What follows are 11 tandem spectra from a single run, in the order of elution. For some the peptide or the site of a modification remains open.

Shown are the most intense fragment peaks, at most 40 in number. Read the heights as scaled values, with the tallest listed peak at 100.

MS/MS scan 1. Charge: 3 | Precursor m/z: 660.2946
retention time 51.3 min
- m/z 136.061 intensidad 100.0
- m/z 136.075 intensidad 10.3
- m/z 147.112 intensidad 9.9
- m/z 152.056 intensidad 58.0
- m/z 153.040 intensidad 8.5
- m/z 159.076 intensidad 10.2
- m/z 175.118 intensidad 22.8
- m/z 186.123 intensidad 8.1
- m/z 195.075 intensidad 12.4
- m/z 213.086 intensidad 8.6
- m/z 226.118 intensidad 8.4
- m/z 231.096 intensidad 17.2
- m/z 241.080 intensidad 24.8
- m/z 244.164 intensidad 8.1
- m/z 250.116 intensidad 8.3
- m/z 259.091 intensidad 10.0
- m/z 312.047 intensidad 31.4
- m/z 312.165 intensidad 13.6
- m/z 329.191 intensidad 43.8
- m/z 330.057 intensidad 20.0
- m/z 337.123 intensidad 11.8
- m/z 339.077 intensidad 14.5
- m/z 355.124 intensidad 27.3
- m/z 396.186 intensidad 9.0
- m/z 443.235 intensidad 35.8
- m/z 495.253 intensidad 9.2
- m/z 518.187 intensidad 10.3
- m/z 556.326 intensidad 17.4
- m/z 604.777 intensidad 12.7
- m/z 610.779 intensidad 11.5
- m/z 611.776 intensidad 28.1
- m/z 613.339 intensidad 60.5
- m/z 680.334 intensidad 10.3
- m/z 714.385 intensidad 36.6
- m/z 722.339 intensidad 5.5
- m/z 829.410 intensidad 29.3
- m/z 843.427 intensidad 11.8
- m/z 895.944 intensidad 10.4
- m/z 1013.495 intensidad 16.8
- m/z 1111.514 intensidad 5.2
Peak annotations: 175.118 is y1 +R, 329.191 is y3 +PG, 443.235 is y4 +N, 613.339 is y6 +GL, 714.385 is y7 +T, 829.410 is y8 +D, 722.339 is y14++, 259.091 is b2 +EE, 312.165 is y3-NH3, 241.080 is b2-H2O, 355.124 is b3-H2O, 518.187 is b4-H2O, 231.096 is a2, 159.076 is internal TG, 186.123 is internal GK, 136.075 is imm(Y)
Matches:
1. EENYGKGNEEDTGLNPGR (99%)
Mods: none; Theoretical neutral mass: 1977.8664 Da; Error: -2.2 ppm; Intensity explained: 45%; Measured neutral mass: 1977.862 Da

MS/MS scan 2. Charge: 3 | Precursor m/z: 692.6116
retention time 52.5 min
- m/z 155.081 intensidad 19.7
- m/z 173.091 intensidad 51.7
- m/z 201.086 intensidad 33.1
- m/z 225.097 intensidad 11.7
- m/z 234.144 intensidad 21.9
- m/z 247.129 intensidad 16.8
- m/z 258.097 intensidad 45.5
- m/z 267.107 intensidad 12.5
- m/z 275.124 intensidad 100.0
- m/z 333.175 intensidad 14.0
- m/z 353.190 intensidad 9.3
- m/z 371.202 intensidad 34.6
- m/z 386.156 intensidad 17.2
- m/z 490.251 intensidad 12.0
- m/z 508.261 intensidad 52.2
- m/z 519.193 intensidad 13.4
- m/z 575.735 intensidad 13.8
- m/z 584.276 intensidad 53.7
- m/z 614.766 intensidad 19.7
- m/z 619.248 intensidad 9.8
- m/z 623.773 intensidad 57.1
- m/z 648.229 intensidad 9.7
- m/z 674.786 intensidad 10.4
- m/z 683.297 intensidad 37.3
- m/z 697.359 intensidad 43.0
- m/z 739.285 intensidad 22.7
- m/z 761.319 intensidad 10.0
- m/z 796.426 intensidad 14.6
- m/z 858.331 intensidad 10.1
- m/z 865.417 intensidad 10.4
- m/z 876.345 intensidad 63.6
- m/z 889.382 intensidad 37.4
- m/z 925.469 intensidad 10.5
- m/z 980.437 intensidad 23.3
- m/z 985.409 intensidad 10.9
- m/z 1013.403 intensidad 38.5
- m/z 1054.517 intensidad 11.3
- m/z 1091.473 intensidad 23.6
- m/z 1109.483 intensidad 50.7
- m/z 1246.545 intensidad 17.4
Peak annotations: 333.175 is y3 +GEK, 584.276 is y6 +GGH, 697.359 is y7 +L, 796.426 is y8 +V, 925.469 is y9 +E, 1054.517 is y10 +E, 201.086 is b2 +AE, 889.382 is y17-H3PO4++, 173.091 is a2
Matches:
1. AEDS(ph)SEGHEEEVLGGHGEK (45%)
2. AEDSS(ph)EGHEEEVLGGHGEK (45%)
Positional isomers that this scan does not fully resolve.
Measured neutral mass: 2074.813 Da
Apparently also in the isolation window: HHEDEIDHHSK (2+), giving 234.144 is y2, 275.124 is b2, 371.202 is y3, 508.261 is y4, 519.193 is b4, 648.229 is b5, 761.319 is b6, 865.417 is y7, 876.345 is b7, 980.437 is y8, 1013.403 is b8, 1109.483 is y9, 1246.545 is y10

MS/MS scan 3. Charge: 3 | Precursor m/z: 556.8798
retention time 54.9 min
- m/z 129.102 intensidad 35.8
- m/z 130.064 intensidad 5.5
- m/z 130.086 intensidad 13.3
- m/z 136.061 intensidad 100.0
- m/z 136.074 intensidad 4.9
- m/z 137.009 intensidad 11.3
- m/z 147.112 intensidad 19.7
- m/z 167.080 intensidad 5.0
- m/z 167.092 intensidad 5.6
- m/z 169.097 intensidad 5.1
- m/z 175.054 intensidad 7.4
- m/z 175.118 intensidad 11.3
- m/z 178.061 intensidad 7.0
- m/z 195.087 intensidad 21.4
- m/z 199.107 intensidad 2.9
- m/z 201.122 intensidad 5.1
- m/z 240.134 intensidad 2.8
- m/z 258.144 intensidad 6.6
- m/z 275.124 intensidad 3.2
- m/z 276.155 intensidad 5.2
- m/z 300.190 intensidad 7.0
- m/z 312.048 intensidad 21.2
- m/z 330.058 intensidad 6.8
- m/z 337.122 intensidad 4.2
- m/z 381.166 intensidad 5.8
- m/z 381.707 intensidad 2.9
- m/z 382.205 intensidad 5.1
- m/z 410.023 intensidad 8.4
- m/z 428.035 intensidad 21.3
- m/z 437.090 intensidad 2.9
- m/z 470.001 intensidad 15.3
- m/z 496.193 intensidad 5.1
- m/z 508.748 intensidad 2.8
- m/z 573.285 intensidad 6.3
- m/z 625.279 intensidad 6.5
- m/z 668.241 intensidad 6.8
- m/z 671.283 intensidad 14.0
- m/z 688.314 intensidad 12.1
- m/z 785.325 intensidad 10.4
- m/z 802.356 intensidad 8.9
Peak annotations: 147.112 is y1 +K, 276.155 is y2 +E, 195.087 is b2 +GH, 381.166 is b3 +W, 496.193 is b4 +D, 668.241 is b6 +DG, 129.102 is y1-H2O, 130.086 is y1-NH3, 258.144 is y2-H2O, 573.285 is y5-H3PO4, 688.314 is y6-H3PO4, 802.356 is y7-H3PO4, 167.092 is a2
Matches:
1. GHWDDGTNDS(ph)DLEK (99%)
Mods: phosphorylation on S10; Theoretical neutral mass: 1667.6101 Da; Error: +4.5 ppm; Intensity explained: 34%; Measured neutral mass: 1667.618 Da

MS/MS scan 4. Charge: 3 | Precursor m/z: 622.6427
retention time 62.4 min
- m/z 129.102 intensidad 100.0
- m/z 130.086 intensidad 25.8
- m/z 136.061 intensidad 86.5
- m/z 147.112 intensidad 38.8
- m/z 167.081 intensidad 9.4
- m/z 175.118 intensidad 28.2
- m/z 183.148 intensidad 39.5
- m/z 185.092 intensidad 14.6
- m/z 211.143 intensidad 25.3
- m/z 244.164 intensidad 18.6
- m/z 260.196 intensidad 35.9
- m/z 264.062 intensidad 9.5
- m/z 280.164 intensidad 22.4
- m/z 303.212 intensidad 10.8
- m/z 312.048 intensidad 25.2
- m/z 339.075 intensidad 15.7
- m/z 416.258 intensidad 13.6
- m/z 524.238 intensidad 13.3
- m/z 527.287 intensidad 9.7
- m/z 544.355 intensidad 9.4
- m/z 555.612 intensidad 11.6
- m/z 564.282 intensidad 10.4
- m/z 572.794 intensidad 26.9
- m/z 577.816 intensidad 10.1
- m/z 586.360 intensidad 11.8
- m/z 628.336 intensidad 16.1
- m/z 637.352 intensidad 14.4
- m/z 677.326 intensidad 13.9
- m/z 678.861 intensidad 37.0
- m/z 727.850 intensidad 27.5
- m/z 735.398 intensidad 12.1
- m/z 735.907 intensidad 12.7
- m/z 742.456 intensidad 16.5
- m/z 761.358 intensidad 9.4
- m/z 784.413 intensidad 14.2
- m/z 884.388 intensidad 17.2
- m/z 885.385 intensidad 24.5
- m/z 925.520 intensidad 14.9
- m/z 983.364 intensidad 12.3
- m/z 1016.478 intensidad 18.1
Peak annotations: 175.118 is y1 +R, 416.258 is y3 +LQ, 544.355 is y4 +K, 742.456 is y6 +PT, 677.326 is y12++, 727.850 is y13++ +T, 555.612 is y15+++ +PL, 925.520 is y9-H3PO4, 527.287 is y10-H3PO4++, 577.816 is y11-H3PO4++, 628.336 is y12-H3PO4++, 678.861 is y13-H3PO4++, 735.398 is y14-H3PO4++
Matches:
1. GGSPLTTTQGGS(ph)PTKLQR (98%)
Mods: phosphorylation on S12; Theoretical neutral mass: 1864.9044 Da; Error: +1.0 ppm; Intensity explained: 25%; Measured neutral mass: 1864.906 Da

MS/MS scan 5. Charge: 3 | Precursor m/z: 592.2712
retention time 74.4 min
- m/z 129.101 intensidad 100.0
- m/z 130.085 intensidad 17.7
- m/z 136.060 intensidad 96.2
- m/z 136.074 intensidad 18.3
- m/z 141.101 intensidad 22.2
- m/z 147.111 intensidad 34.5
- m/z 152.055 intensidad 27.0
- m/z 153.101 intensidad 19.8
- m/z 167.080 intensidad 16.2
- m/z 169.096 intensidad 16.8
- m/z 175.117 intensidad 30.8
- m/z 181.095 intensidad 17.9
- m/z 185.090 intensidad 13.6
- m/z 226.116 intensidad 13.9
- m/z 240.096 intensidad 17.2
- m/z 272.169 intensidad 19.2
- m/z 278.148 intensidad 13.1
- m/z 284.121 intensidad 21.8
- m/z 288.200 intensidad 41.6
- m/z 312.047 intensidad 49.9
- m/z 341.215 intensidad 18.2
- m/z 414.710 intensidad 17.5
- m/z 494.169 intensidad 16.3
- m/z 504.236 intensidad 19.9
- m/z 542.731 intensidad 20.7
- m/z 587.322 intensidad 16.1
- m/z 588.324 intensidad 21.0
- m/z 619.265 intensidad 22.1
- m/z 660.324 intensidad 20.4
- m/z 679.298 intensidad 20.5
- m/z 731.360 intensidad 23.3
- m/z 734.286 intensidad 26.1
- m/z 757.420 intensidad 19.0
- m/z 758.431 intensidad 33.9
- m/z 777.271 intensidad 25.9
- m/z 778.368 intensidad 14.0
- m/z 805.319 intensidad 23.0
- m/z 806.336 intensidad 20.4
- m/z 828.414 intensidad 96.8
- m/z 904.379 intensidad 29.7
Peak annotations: 175.117 is y1 +R, 288.200 is y2 +L, 660.324 is y5 +QED, 731.360 is y6 +A, 828.414 is y7 +P, 414.710 is y7++, 777.271 is b8, 679.298 is b8-H3PO4, 778.368 is b9-H3PO4, 284.121 is internal PAD
Matches:
1. SAS(ph)PAPADVAPAQEDLR (55%)
2. S(ph)ASPAPADVAPAQEDLR (40%)
Positional isomers that this scan does not fully resolve.
Measured neutral mass: 1773.792 Da

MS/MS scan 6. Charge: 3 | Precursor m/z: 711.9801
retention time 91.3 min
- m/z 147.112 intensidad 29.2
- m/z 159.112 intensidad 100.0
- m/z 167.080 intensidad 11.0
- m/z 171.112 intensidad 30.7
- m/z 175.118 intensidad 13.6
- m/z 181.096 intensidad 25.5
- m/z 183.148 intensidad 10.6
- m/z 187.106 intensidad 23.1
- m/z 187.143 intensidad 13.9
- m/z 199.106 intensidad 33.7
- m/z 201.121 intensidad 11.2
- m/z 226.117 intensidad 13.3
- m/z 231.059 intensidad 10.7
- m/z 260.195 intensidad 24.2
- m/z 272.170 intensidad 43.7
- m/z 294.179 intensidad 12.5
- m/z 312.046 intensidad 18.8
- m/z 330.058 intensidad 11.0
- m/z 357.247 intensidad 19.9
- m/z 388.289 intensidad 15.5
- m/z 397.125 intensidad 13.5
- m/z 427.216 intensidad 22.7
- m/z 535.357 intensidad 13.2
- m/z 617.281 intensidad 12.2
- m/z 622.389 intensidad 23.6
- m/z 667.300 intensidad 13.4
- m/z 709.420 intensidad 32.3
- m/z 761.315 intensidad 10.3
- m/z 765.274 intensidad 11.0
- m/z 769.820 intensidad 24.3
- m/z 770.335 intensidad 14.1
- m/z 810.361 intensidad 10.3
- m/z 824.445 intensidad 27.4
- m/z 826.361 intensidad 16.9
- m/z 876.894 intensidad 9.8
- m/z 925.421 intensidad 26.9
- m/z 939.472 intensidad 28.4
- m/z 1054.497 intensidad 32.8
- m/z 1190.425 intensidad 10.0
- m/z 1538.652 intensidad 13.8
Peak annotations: 147.112 is y1 +K, 260.195 is y2 +I, 388.289 is y3 +K, 535.357 is y4 +F, 622.389 is y5 +S, 709.420 is y6 +S, 824.445 is y7 +D, 939.472 is y8 +D, 1054.497 is y9 +D, 187.106 is b2 +SV, 1538.652 is y14-H3PO4, 876.894 is y16-H3PO4++, 925.421 is y17-H3PO4++, 159.112 is a2, 171.112 is internal PT-CO, 181.096 is internal PT-H2O, 199.106 is internal PT, 231.059 is internal DD, 427.216 is internal PTID
Matches:
1. SVPTIDS(ph)GNEDDDSSFKIK (99%)
Mods: phosphorylation on S7; Theoretical neutral mass: 2132.9151 Da; Error: +1.6 ppm; Intensity explained: 62%; Measured neutral mass: 2132.918 Da

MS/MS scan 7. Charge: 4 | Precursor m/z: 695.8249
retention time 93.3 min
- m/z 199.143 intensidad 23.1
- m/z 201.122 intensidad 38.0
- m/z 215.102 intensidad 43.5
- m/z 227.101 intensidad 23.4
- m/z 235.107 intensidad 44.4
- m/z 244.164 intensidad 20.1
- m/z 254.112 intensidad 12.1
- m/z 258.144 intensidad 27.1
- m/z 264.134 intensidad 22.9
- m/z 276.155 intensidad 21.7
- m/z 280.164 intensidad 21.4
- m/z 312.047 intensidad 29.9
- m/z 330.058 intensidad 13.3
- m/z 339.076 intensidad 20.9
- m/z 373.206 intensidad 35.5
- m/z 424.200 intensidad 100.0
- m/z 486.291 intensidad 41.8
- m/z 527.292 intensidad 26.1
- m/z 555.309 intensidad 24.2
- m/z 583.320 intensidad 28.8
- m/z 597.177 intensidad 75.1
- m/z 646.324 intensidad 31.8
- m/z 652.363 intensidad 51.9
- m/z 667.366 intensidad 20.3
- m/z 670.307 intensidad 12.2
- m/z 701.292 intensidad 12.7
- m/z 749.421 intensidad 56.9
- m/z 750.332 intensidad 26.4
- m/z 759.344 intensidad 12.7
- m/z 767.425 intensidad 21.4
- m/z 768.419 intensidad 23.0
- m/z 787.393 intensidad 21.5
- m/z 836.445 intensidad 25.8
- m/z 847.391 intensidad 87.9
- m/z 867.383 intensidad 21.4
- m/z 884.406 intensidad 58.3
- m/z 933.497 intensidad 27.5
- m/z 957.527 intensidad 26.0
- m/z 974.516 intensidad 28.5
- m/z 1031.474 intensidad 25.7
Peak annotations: 276.155 is y2 +EK, 486.291 is y4 +PI, 750.332 is y6 +PS(ph), 847.391 is y7 +P, 424.200 is y7++, 1031.474 is y9 +PS, 215.102 is b2 +DV, 258.144 is y2-H2O, 555.309 is y5-H3PO4, 652.363 is y6-H3PO4, 749.421 is y7-H3PO4, 836.445 is y8-H3PO4, 933.497 is y9-H3PO4, 884.406 is b8-H3PO4, 201.122 is internal SL, 701.292 is internal PPS(ph)PIE
Matches:
1. DVSDERLS(ph)PAKSPSLSPSPPS(ph)PIEK (65%)
2. DVSDERLSPAKS(ph)PSLSPSPPS(ph)PIEK (10%)
3. DVSDERLSPAKSPSLS(ph)PSPPS(ph)PIEK (5%)
4. DVS(ph)DERLSPAKSPSLSPSPPS(ph)PIEK (5%)
Positional isomers that this scan does not fully resolve.
Measured neutral mass: 2779.270 Da

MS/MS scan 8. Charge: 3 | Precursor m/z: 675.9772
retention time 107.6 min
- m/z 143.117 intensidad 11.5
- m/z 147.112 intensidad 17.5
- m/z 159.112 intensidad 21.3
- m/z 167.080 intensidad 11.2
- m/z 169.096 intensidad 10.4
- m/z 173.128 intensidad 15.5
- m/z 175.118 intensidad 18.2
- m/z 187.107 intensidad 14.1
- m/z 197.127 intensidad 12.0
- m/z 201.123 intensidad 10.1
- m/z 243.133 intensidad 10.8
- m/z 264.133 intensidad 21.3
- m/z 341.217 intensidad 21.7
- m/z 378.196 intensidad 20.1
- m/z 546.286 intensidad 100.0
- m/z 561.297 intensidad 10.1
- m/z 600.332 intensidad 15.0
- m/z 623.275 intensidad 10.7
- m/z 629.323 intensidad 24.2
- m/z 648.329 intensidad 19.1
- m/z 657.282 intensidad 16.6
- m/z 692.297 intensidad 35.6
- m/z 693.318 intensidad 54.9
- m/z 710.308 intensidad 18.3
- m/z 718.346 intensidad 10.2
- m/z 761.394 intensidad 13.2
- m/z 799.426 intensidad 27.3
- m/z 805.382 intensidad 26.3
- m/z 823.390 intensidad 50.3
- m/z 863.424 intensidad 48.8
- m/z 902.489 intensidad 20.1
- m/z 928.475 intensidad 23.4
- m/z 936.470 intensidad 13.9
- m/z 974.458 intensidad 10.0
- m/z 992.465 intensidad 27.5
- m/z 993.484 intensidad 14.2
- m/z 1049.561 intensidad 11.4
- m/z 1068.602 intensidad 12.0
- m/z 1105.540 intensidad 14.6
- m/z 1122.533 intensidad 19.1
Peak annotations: 147.112 is y1 +K, 378.196 is y4 +SGS, 546.286 is y6 +PA, 693.318 is y7 +M(ox), 863.424 is y9 +GI, 992.465 is y10 +E, 1105.540 is y11 +L, 629.323 is y7-CH4SO, 799.426 is y9-CH4SO, 974.458 is y10-H2O, 167.080 is b2-H3PO4, 264.133 is b3-H3PO4, 623.275 is b7-H3PO4, 710.308 is b8-H3PO4, 823.390 is b9-H3PO4, 936.470 is b10-H3PO4, 1122.533 is b12-H3PO4, 169.096 is internal PA, 173.128 is internal SL-CO, 201.123 is internal SL, 243.133 is internal LE
Matches:
1. S(ph)PPSGSQSLLEGIM(ox)PASGSK (95%)
Mods: phosphorylation on S1 and oxidation on M14; Theoretical neutral mass: 2024.9126 Da; Error: -1.4 ppm; Intensity explained: 62%; Measured neutral mass: 2024.910 Da

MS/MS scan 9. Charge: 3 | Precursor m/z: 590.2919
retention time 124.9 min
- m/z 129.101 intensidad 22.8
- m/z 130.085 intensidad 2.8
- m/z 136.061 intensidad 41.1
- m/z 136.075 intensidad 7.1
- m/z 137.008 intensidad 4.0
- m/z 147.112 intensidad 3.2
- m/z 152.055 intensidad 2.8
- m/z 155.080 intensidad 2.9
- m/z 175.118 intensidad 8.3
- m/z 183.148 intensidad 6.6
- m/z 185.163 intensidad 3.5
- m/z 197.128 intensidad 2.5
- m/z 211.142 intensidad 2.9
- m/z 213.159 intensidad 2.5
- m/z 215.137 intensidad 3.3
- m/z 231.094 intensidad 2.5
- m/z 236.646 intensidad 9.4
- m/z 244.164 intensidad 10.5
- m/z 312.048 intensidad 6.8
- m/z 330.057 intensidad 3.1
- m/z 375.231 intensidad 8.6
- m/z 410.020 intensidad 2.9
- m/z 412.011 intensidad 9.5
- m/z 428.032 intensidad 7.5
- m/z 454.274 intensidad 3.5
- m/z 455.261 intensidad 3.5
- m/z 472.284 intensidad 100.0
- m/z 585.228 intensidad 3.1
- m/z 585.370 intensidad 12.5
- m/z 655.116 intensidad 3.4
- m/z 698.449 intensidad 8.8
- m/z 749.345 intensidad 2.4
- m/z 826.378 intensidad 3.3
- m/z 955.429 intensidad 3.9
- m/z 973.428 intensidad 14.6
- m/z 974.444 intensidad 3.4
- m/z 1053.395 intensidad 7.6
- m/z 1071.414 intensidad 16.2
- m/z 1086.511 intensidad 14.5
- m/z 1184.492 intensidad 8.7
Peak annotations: 175.118 is y1 +R, 375.231 is y3 +LS, 472.284 is y4 +P, 236.646 is y4++, 585.370 is y5 +L, 698.449 is y6 +L, 1071.414 is b10, 1184.492 is b11 +L, 454.274 is y4-H2O, 455.261 is y4-NH3, 973.428 is b10-H3PO4, 1053.395 is b10-H2O, 1086.511 is b11-H3PO4, 183.148 is internal LP-CO, 211.142 is internal LP, 231.094 is internal TE
Matches:
1. (pyro)-QPASLHGS(ph)TELLPLSR (60%)
2. (pyro)-QPAS(ph)LHGSTELLPLSR (25%)
3. (pyro)-QPASLHGST(ph)ELLPLSR (5%)
Positional isomers that this scan does not fully resolve.
Measured neutral mass: 1767.854 Da

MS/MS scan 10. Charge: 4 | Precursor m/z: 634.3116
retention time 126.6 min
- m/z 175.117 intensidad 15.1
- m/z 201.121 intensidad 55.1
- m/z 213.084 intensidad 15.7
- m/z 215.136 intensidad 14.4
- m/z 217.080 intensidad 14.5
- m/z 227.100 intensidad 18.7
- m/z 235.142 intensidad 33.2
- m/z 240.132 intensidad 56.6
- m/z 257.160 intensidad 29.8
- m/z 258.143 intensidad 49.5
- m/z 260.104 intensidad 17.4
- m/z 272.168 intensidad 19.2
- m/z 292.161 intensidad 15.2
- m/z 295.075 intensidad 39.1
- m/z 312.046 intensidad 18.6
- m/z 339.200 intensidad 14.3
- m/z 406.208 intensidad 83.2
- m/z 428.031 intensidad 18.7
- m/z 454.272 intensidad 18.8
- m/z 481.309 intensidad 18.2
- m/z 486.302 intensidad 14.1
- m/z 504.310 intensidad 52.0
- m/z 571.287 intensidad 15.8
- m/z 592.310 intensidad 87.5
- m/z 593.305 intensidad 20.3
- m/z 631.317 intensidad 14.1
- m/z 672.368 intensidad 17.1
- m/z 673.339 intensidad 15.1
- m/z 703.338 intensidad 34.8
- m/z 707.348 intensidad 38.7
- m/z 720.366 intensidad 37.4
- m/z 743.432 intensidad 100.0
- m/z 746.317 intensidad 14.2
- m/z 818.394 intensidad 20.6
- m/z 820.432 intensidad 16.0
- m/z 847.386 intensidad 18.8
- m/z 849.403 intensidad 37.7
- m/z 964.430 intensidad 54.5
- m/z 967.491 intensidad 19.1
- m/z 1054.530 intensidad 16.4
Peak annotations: 406.208 is y3 +MQK, 592.310 is y5 +SV, 720.366 is y6 +Q, 849.403 is y7 +E, 964.430 is y8 +D, 504.310 is b4, 743.432 is b7 +PAA, 257.160 is y2-H2O, 258.143 is y2-NH3, 703.338 is y6-NH3, 847.386 is y15-H3PO4++, 486.302 is b4-H2O, 235.142 is a2, 217.080 is internal TD, 240.132 is internal PAA, 260.104 is internal MQ, 292.161 is internal YK, 339.200 is internal PAAV
Matches:
1. VYKLPAAVS(ph)LYSPTDEQSVMQK (65%)
2. VYKLPAAVSLYS(ph)PTDEQSVMQK (15%)
3. VYKLPAAVSLY(ph)SPTDEQSVMQK (5%)
Positional isomers that this scan does not fully resolve.
Measured neutral mass: 2533.217 Da

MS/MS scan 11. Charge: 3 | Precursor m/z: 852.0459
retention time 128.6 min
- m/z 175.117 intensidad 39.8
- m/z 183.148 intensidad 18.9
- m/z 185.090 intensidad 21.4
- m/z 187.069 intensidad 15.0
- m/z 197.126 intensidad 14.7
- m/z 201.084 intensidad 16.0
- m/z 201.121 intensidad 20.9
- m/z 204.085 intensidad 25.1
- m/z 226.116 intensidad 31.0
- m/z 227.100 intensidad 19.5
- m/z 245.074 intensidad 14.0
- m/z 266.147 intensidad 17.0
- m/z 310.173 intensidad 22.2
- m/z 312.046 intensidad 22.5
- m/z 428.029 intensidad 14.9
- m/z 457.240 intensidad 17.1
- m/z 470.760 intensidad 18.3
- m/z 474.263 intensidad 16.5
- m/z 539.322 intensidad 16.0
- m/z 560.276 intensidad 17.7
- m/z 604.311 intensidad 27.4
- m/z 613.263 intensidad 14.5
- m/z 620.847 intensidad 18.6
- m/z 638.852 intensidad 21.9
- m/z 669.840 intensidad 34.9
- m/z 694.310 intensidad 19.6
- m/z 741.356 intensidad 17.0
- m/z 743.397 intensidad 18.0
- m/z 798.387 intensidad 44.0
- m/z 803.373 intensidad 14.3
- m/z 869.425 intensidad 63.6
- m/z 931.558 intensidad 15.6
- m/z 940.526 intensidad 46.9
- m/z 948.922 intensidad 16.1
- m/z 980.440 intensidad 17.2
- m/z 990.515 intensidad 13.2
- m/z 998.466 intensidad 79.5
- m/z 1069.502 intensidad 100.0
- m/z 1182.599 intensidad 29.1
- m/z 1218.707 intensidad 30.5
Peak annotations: 310.173 is y2 +YK, 457.240 is y3 +F, 604.311 is y4 +F, 741.356 is y5 +H, 798.387 is y6 +G, 869.425 is y7 +A, 998.466 is y8 +E, 1069.502 is y9 +A, 1182.599 is y10 +L, 560.276 is b6, 980.440 is y8-H2O, 948.922 is y17-H3PO4++, 694.310 is b14-H3PO4++, 201.084 is internal AE
Matches:
1. GIGGM(ox)KPS(ph)MSDTNLAEAGHFFYK (40%)
2. GIGGM(ox)KPSMS(ph)DTNLAEAGHFFYK (35%)
3. GIGGM(ox)KPSMSDT(ph)NLAEAGHFFYK (10%)
Positional isomers that this scan does not fully resolve.
Measured neutral mass: 2553.116 Da

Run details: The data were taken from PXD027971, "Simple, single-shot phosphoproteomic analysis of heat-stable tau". The study covers Macaca mulatta and Rattus norvegicus. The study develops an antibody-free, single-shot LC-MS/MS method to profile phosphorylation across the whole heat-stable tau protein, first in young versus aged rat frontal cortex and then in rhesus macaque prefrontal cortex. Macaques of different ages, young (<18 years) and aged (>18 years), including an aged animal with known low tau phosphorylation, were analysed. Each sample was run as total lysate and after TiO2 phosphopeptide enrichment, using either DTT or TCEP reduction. Digested with trypsin. Data were collected on Q Exactive.